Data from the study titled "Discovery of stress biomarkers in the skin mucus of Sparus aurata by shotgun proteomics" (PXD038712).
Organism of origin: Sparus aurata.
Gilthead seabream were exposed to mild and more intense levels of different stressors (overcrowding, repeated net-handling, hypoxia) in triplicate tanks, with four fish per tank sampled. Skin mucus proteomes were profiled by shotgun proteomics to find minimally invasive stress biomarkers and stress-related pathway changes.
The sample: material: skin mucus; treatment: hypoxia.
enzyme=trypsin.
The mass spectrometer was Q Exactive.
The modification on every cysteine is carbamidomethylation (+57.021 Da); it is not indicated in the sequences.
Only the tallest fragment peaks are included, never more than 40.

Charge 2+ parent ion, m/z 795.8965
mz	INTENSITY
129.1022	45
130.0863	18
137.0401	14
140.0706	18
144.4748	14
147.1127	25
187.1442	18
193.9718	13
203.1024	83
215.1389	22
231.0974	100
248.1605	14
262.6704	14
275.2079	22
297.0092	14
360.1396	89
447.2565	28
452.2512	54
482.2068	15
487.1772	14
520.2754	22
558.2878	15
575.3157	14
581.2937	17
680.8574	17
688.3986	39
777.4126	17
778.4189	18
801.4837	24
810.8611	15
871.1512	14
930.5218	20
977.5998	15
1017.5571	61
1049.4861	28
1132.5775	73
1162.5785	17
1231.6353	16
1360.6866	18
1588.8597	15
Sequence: TEEVDSEIIQGDKK
Match confidence: 99%
Mods: none
Formula: C66H111N17O28
Monoisotopic mass: 1589.7784 Da
Intensity explained: 62%
Bonds covered: 11 of 13
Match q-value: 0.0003
Protein: Keratin 97 (LOC115578798, A0A671TRP5)
Location: 417-430
Protein's organism: Sparus aurata
Measured neutral mass: 1589.778 Da
Residues whose order the peaks leave open: T1-E2, G11-D12
Assigned peaks: 147.1127 is y1+ +K, 275.2079 is y2+ +K, 447.2565 is y4+ +GD, 575.3157 is y5+ +Q, 688.3986 is y6+ +I, 801.4837 is y7+ +I, 930.5218 is y8+ +E, 1017.5571 is y9+ +S, 1132.5775 is y10+ +D, 1360.6866 is y12+ +EV, 680.8574 is y12++, 231.0974 is b2+ +TE, 360.1396 is b3+ +E, 129.1022 is y1-H2O+, 130.0863 is y1-NH3+, 558.2878 is y5-NH3+, 203.1024 is a2+